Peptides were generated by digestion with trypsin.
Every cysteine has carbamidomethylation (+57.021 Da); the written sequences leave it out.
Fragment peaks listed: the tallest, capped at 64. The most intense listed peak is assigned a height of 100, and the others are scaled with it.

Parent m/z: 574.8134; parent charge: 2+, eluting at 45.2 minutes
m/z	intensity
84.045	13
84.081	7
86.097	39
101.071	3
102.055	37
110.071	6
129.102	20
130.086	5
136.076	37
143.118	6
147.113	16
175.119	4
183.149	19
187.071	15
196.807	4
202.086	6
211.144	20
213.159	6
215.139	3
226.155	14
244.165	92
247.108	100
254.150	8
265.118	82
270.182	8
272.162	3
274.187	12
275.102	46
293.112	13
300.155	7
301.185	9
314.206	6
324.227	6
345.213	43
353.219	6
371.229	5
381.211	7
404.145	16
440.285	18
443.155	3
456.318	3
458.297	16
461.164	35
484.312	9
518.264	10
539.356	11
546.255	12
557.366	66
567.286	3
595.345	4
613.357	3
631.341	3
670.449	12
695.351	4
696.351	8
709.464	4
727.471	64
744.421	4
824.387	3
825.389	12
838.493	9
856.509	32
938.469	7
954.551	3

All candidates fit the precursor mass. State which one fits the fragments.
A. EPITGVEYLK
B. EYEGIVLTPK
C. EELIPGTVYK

EYEGIVLTPK (B). Count of matched b and y ions: 1 for A, 9 for B and 1 for C.

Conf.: very strong, 99%
Matched peaks: 244.17 [y2], 265.12 [a2], 557.37 [y5], 727.47 [y7], 275.10 [b2-H2O], 345.21 [y3], 86.10 [Imm-L/I], 136.08 [Imm-Y], 102.06 [a1], 461.16 [b4-H2O], 856.51 [y8], 129.10 [y1-H2O], 440.29 [y4-H2O], 147.11 [y1], 458.30 [y4], 404.15 [b3-H2O], 187.07 [int. EG], 226.16 [y2-H2O], 293.11 [b2], 84.05 [Imm-E-H2O], 670.45 [y6], 539.36 [y5-H2O], 270.18 [y5-H2O++], 84.08 [Imm-K-NH3], 300.16 [int. EGI], 213.16 [int. IV], 314.21 [int. VLT], 130.09 [y1-NH3], 709.46 [y7-H2O], 215.14 [int. LT]